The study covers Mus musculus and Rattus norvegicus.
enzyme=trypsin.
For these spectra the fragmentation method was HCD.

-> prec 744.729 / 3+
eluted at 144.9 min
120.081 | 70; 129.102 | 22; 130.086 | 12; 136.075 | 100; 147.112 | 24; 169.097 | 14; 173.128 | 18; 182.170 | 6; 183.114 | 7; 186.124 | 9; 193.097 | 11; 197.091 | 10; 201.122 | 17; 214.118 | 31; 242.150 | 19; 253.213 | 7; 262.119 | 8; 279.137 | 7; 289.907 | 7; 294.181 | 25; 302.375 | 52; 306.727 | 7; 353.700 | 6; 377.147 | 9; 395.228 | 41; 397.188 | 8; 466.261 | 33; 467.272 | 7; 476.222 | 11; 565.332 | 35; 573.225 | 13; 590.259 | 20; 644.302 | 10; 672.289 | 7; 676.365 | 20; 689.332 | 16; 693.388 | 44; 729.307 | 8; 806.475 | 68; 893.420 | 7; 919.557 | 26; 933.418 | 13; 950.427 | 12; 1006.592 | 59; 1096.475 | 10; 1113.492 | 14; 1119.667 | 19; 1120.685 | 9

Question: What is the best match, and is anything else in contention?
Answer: VNFDNVGFGYLSLLQVATFK [near certain, 99%]

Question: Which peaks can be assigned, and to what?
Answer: 120.081 is imm. F; 129.102 is y1-H2O; 130.086 is y1-NH3; 136.075 is imm. Y; 147.112 is y1; 173.128 is LS-CO internal; 183.114 is LS-H2O internal; 186.124 is a2; 197.091 is b2-NH3; 201.122 is LS internal; 214.118 is b2; 242.150 is LQ internal; 262.119 is NF internal; 294.181 is y2; 377.147 is NFD internal; 395.228 is y3; 466.261 is y4; 467.272 is y4 isotope; 476.222 is b4; 565.332 is y5; 573.225 is b5-NH3; 590.259 is b5; 672.289 is b6-NH3; 676.365 is y6-NH3; 689.332 is b6; 693.388 is y6; 729.307 is b7-NH3; 806.475 is y7; 893.420 is b8; 919.557 is y8; 933.418 is b9-NH3; 950.427 is b9; 1006.592 is y9; 1096.475 is b10-NH3; 1113.492 is b10; 1119.667 is y10; 1120.685 is y10 isotope

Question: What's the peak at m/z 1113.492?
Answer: You are looking at b10 at m/z 1113.492, which corresponds to the first 10 residues (VNFDNVGFGY), charge 1+.

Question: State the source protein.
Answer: Sodium channel protein type 1 subunit alpha (Scn1a, A2APX8, Mus musculus), residues 1413 to 1432; the same sequence is also encoded elsewhere (other genes: 2).

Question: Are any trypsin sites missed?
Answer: Missed sites: 0.

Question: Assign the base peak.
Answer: The peak at m/z 136.075 comes from imm. Y, that is, the immonium ion of tyrosine.